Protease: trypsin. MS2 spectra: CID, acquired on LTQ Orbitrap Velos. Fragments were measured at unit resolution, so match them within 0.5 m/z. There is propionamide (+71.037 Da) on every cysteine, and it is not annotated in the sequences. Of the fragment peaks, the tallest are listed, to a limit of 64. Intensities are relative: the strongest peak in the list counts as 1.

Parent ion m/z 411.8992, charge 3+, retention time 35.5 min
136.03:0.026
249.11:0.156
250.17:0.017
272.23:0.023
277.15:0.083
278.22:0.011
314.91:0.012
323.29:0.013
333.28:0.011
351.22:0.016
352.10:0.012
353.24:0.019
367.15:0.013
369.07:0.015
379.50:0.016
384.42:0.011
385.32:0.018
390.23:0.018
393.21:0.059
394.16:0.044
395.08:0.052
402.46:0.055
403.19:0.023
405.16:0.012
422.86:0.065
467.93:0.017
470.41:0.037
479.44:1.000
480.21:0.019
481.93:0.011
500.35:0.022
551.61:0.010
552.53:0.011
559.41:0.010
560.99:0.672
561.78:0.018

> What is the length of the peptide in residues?
It contains 10 residues.

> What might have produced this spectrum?
IYLSEKDIPR
Confidence: 0.99

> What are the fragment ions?
y2	272.23
y4	500.35
y7^2	422.86
y8^2	479.44
y9^2	560.99
b2	277.15
y8-H2O^2	470.41
a2	249.11
Y immonium	136.03

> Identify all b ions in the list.
b2.

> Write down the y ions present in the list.
y2, y4, y7, y8 and y9.

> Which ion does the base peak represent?
The signal at m/z 479.44 is annotated y8^2: the last 8 residues (LSEKDIPR), charge 2+.